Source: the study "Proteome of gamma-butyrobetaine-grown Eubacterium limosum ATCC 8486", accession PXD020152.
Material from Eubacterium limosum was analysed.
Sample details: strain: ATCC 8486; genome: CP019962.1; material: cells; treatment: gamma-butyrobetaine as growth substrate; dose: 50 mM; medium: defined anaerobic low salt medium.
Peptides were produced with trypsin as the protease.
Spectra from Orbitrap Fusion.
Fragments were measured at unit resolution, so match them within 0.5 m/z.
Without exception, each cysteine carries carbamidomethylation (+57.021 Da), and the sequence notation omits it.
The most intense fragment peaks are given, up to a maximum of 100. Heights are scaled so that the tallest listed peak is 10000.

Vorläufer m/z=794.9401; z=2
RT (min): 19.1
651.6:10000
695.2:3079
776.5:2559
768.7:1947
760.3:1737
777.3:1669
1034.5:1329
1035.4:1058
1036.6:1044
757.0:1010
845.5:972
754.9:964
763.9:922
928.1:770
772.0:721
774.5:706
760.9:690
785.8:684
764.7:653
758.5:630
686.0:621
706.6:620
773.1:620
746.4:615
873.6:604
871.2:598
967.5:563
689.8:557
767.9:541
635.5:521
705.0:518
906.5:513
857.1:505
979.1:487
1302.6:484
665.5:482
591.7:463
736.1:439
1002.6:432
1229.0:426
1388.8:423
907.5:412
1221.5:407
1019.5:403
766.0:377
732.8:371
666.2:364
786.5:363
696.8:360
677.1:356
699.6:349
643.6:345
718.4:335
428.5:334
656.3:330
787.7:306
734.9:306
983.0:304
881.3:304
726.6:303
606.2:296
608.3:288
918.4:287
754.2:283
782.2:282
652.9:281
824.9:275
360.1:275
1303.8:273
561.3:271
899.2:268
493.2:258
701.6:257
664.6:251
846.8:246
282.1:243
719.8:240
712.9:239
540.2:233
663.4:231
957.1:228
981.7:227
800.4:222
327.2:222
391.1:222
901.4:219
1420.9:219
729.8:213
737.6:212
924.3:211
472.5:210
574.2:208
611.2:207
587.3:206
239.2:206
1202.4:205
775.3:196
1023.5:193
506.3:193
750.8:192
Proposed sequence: VTSPGIQISAEALFR (99%)
Mods: none
Formula: C71H117N19O22
Calculated mass: 1587.8621 Da
Explained intensity: 36%
Backbone bonds with an ion: 7 of 14
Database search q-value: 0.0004
Protein's organism: Eubacterium limosum
Observed mass: 1587.866 Da
Stretches of unproven order: V1-T2, P4-I6, I8-S9, A12-R15
Fragment annotation: y4 (506.3); y5 (635.5); y12++ (651.6); y13++ (695.2); y6 (706.6); y7-NH3 (776.5); y7-NH3 13C (777.3); y8 (906.5); y9 (1034.5); y9 13C (1035.4); y13 (1388.8)